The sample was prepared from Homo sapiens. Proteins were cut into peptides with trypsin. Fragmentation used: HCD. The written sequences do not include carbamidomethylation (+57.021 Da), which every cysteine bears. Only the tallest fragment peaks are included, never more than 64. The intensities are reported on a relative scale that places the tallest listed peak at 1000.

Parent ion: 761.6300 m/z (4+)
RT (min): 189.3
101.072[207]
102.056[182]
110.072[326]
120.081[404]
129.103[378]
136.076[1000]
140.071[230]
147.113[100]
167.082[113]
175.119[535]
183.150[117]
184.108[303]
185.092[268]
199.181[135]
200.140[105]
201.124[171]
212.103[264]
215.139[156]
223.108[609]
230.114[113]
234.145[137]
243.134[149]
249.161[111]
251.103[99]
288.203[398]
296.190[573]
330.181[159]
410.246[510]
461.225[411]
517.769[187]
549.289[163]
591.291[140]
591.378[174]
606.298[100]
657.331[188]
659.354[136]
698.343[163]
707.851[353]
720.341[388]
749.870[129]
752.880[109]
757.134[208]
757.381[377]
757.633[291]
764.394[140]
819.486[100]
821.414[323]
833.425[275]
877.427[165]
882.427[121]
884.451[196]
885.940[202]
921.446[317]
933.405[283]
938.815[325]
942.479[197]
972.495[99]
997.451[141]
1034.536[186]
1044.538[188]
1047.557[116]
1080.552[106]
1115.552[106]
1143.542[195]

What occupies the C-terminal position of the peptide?
R, that is, arginine.

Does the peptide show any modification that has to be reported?
No.

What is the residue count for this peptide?
25 residues in total.

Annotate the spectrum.
y(1) at 175.119 | y(4) at 591.378 | y(4) 2+ at 296.190 | y(6) at 819.486 | y(6) 2+ at 410.246 | y(8) 2+ at 549.289 | y(10) 2+ at 657.331 | y(11) 2+ at 707.851 | y(12) 2+ at 764.394 | y(13) 2+ at 821.414 | y(14) 2+ at 885.940 | y(15) 2+ at 942.479 | y(17) 2+ at 1047.557 | y(22) 3+ at 884.451 | y(23) 3+ at 938.815 | y(24) 3+ at 972.495 | b(2) at 230.114 | y(8)-NH3 at 1080.552 | y(14)-NH3 2+ at 877.427 | b(2)-H2O at 212.103 | b(8)-NH3 at 933.405 | b(10)-NH3 at 1143.542 | b(13)-H2O 2+ at 749.870 | a(1) at 101.072 | precursor-H2O 4+ at 757.134 | precursor-NH3 4+ at 757.381 | LT internal at 215.139 | LE internal at 243.134 | E immonium at 102.056 | F immonium at 120.081 | Y immonium at 136.076 | precursor-NH3 4+ isotope at 757.633

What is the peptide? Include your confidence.
QTYGNTREPLLENLTSEYDLDLFRR - very likely

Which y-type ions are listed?
y1, y4, y6, y8, y10, y11, y12, y13, y14, y15, y17, y22, y23 and y24.

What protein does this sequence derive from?
Histone acetyltransferase KAT7 (KAT7, O95251), residues 288 to 312.

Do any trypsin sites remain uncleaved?
No cut occurred after R7 and R24, so the count is 2.

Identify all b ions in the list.
b2.